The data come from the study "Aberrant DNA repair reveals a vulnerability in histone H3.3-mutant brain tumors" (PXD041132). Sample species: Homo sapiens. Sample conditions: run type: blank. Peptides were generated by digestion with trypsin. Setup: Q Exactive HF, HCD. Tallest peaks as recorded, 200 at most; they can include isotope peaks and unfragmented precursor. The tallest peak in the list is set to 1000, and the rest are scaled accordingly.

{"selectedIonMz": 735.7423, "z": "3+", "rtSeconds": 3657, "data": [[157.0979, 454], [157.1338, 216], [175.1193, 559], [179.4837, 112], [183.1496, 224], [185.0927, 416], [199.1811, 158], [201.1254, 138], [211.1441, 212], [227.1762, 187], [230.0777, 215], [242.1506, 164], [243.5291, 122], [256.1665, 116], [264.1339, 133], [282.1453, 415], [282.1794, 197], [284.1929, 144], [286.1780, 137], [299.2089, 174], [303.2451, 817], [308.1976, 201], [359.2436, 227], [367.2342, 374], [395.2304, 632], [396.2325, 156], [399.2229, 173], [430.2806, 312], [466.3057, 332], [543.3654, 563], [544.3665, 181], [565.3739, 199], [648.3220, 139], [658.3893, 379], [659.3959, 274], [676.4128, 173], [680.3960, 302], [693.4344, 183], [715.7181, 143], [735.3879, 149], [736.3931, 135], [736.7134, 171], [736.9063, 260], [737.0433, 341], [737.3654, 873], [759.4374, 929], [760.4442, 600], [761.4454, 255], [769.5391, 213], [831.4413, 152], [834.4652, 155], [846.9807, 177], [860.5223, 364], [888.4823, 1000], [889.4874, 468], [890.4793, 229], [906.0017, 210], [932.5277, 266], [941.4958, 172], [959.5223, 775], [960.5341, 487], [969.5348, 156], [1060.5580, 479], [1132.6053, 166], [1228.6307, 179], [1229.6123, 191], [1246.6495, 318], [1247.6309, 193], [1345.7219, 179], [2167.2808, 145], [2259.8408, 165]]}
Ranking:
1. SPPIPLAK(+56.03)VDATAETDLAK(+56.03)R, probability 0.90
Modified residues: propionylation on K8 and propionylation on K19
Chemical formula: C98H165N25O32
Calculated mass: 2204.2052 Da
Bonds covered: 15 of 19
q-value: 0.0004
Taxon: Homo sapiens
Peak labels: 157.0979 = a2, 175.1193 = y1, 183.1496 = internal-PI-CO, 185.0927 = b2, 211.1441 = internal-PI, 256.1665 = internal-AK(+56.03), 264.1339 = b3-H2O, 282.1453 = b3, 308.1976 = internal-PPI, 359.2436 = y2, 367.2342 = a4, 395.2304 = b4, 396.2325 = b4 13C, 399.2229 = internal-K(+56.03)VD, 430.2806 = y3, 466.3057 = internal-PLAK(+56.03), 543.3654 = y4, 544.3665 = y4 13C, 565.3739 = internal-PLAK(+56.03)V, 658.3893 = y5, 659.3959 = y5 13C, 676.4128 = b7, 680.3960 = internal-PLAK(+56.03)VD, 759.4374 = y6, 760.4442 = y6 13C, 761.4454 = y6 13C2, 860.5223 = b8, 888.4823 = y7, 889.4874 = y7 13C, 906.0017 = y16++, 941.4958 = y8-H2O, 959.5223 = y8, 960.5341 = y8 13C, 1060.5580 = y9, 1228.6307 = y11-H2O, 1229.6123 = y11-NH3, 1246.6495 = y11, 1345.7219 = y12